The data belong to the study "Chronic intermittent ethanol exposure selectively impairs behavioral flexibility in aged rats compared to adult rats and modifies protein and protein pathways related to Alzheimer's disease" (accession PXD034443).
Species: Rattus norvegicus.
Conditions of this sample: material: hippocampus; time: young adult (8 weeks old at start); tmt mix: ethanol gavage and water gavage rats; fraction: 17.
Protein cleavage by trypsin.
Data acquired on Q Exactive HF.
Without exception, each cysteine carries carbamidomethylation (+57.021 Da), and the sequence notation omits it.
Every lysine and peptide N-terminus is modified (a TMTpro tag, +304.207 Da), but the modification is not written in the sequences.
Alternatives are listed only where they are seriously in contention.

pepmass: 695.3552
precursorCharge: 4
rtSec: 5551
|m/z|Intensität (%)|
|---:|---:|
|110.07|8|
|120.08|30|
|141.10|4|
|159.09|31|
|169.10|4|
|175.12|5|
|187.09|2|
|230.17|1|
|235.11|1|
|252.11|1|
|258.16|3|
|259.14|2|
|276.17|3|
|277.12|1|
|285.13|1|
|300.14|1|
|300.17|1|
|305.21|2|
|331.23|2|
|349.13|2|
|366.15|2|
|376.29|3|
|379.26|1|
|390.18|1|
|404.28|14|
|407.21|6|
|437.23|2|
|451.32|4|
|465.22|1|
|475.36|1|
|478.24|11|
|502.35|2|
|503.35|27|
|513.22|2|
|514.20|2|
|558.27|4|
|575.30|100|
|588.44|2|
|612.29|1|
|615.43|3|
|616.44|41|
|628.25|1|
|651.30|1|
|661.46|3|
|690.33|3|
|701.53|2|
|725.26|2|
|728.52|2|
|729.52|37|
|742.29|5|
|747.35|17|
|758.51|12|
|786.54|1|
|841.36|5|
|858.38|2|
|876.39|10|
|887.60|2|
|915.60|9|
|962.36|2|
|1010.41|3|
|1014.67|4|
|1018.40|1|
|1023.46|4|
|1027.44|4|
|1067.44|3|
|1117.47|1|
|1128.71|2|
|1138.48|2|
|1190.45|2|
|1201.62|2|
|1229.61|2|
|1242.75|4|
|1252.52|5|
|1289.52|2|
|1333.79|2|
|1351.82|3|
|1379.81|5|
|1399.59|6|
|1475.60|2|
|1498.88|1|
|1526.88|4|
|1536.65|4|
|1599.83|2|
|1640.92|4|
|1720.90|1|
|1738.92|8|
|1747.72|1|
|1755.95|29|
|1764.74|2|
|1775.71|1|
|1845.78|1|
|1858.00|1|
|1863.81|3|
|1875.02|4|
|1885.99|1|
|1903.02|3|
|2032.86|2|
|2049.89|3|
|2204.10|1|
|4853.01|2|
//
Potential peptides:
1) VVLLWVNNHFNDFEGDPAMTR, 99%
Chemical formula: C120[13C]7H189N31[15N]2O35S; Share of listed intensity explained: 85%; Bond coverage: 20 of 20; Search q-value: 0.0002; Source protein: Rap guanine nucleotide exchange factor 2 (Rapgef2, F1M386); Location: 332-352; Residues whose order the peaks leave open: none
Interpreted peaks:
ion	m/z
y5	575.30
b3	616.44
b4	729.52
imm. W	159.09
imm. F	120.08
b12	1755.95
b2	503.35
y7	747.35
b1	404.28
y4	478.24
y8	876.39
b5	915.60
imm. H	110.07
b12-NH3	1738.92
y3	407.21
y12	1399.59
y11	1252.52
y1	175.12
b9	1379.81
b6	1014.67
y13	1536.65
PA internal	169.10
b8	1242.75
b10	1526.88
b11	1640.92
a13	1875.02
y9	1023.46
y5-NH3	558.27
PA-CO internal	141.10
a9	1351.82
y16	1863.81
a1	376.29
b13	1903.02
y2	276.17
y17	2049.89
y6	690.33
NNH internal	366.15
HFND internal	514.20
y15	1764.74
y10	1138.48
cleaved tag	305.21
a3	588.44
y2-NH3	259.14
b7	1128.71
a4	701.53
y8-H2O	858.38
a5	887.60
y17-NH3	2032.86
NNHF internal	513.22
y3-NH3	390.18
a10	1498.88
NH internal	252.11
LW internal	300.17
HF internal	285.13
VNNH internal	465.22
FE internal	277.12
b16	2204.10
y15-NH3	1747.72
PAM internal	300.14
b13-NH3	1885.99
a2	475.36